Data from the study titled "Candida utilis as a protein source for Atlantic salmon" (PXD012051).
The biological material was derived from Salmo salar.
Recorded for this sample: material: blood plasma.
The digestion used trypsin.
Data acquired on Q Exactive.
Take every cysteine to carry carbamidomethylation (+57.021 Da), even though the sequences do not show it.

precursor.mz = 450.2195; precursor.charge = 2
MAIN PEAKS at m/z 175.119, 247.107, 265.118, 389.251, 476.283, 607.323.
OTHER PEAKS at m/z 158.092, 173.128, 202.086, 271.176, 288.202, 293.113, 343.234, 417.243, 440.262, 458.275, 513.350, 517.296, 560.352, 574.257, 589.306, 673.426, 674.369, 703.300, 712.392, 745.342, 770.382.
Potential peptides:
1. EYMSTIR	very high, 99%
PTMs: none; Calculated mass: 898.4219 Da; Error: +2.9 ppm; Bonds covered: 6 of 6; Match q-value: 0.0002; Precursor neutral mass: 898.424 Da; Order not shown by the fragments: none
Peak identities: 175.12 y1, 288.20 y2, 389.25 y3, 476.28 y4, 607.32 y5, 770.38 y6, 293.11 b2, 158.09 y1-NH3, 271.18 y2-NH3, 458.28 y4-H2O, 589.31 y5-H2O, 265.12 a2